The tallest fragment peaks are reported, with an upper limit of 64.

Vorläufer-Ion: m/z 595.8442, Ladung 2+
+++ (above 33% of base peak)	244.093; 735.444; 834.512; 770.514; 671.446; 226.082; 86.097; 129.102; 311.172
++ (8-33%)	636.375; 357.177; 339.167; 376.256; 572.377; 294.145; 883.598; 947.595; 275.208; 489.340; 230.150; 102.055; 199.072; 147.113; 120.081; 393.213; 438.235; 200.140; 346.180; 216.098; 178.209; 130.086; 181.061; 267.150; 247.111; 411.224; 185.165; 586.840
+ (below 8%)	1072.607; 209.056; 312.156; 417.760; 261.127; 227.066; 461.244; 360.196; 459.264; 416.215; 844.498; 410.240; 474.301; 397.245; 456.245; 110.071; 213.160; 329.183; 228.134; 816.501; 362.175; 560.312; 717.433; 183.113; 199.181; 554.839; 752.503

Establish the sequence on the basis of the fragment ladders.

Precursor record: m/z 595.8442 | charge 2+ | neutral mass 1189.674 Da.

The y series is read from the C-terminus and starts from water plus a proton (19.018):
y1 147.113: +128.095 = K
y2 275.208: +128.095 = K
y3 376.256: +101.048 = T
y4 489.340: +113.084 = L/I
y5 636.375: +147.035 = M(+15.99)
y6 735.444: +99.069 = V
y7 834.512: +99.068 = V
y8 947.595: +113.083 = L/I
Step from the final y ion to the whole peptide (MH+): 243.09 = a gap that fits D + Q, or E + N, or G + W (order open)

b-ion series, N-terminus onward, starting at 1.007 (a proton):
b2 244.093: +243.086 = a gap that fits D + Q, or E + N, or G + W (order open)
b3 357.177: +113.084 = L/I
b4 456.245: +99.068 = V

The steps fix <gap 243.086>LVVM[+15.9949]LTKK, where a mass stands for residues that they leave open. Mass does not tell L from I, so L stands for either.

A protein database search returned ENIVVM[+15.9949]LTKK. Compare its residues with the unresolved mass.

EN accounts for the 243.086 gap (calc. 243.086).
The peptide's calculated mass is 1189.674 Da.

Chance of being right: 99%
Peaks accounted for:
147.113,y1
275.208,y2
376.256,y3
489.340,y4
636.375,y5
735.444,y6
834.512,y7
417.760,y7^2
947.595,y8
474.301,y8^2
244.093,b2
357.177,b3
456.245,b4
129.102,y1-H2O
130.086,y1-NH3
572.377,y5-CH4SO
671.446,y6-CH4SO
717.433,y6-H2O
770.514,y7-CH4SO
816.501,y7-H2O
883.598,y8-CH4SO
226.082,b2-H2O
227.066,b2-NH3
339.167,b3-H2O
438.235,b4-H2O
102.055,a1
216.098,a2
329.183,a3
586.840,precursor-H2O^2
185.165,internal-IV-CO
200.140,internal-NI-CO
213.160,internal-IV
228.134,internal-NI
230.150,internal-TK
247.111,internal-VM[+15.9949]
261.127,internal-M[+15.9949]L
346.180,internal-VVM[+15.9949]
360.196,internal-VM[+15.9949]L
362.175,internal-M[+15.9949]LT
459.264,internal-IVVM[+15.9949]
461.244,internal-VM[+15.9949]LT
86.097,imm L/I